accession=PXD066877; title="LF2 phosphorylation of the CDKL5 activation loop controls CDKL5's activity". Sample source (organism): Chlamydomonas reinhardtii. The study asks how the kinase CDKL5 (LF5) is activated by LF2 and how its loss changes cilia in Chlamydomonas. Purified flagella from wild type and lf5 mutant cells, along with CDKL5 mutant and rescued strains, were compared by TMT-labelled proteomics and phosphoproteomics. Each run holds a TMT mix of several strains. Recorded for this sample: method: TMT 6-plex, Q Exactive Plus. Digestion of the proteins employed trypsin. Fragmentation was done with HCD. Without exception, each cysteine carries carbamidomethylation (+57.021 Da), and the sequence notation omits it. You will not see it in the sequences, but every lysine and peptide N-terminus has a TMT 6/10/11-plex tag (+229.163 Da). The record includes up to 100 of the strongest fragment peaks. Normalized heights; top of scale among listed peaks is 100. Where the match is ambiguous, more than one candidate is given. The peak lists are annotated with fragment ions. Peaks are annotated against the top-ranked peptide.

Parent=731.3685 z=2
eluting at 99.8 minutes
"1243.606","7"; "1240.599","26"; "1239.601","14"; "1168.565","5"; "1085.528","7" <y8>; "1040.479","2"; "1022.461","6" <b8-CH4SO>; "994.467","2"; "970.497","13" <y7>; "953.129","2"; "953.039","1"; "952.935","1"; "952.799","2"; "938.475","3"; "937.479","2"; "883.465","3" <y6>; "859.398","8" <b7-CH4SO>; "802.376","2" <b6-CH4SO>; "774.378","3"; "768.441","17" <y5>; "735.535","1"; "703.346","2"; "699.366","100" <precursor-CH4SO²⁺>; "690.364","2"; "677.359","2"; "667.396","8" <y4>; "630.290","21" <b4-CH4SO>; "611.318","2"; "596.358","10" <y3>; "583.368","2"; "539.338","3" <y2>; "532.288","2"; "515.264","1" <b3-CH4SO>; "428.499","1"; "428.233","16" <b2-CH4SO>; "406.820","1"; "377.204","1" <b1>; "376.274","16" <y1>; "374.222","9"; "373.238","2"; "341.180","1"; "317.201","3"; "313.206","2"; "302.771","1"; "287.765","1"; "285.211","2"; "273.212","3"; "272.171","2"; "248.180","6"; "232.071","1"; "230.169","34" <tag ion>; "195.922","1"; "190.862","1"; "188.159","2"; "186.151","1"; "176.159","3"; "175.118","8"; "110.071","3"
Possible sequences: {"M[Oxidation]DSDTAGYK": "almost certain, 99%"}
Calculated monoisotopic mass: 1460.7223 Da
Precursor mass error: +0.1 ppm
Bond coverage: 8 of 8
Precursor neutral mass: 1460.722 Da
Order taken from the database: none